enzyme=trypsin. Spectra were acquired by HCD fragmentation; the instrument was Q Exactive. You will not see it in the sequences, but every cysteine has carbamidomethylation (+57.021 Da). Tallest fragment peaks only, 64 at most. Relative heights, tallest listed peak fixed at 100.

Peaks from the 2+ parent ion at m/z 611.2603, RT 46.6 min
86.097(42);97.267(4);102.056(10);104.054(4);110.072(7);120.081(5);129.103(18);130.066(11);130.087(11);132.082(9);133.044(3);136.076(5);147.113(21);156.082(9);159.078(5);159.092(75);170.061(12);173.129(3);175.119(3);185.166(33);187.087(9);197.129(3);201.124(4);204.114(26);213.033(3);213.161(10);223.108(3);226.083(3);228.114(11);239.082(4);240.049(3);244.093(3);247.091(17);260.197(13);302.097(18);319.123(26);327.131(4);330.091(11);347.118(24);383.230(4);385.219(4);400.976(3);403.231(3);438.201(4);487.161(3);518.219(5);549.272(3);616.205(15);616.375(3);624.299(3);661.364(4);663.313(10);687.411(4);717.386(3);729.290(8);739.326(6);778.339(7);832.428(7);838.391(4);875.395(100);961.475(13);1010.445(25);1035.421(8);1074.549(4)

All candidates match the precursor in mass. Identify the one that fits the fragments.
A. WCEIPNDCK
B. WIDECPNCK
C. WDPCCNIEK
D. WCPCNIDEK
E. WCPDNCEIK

Candidate E. The b and y ion matches total 6 for A, 3 for B, 4 for C, 7 for D and 10 for E.

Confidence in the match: almost certain
Assigned peaks:
m/z 147.113: y1
m/z 260.197: y2
m/z 549.272: y4
m/z 663.313: y5
m/z 778.339: y6
m/z 875.395: y7
m/z 438.201: y7++
m/z 1035.421: y8
m/z 518.219: y8++
m/z 347.118: b2
m/z 129.103: y1-H2O
m/z 130.087: y1-NH3
m/z 319.123: a2
m/z 327.131: internal-PDN
m/z 487.161: internal-CPDN
m/z 616.205: internal-PDNCE
m/z 729.290: internal-PDNCEI
m/z 86.097: L/I immonium
m/z 102.056: E immonium
m/z 133.044: C(cam) immonium
m/z 159.092: W immonium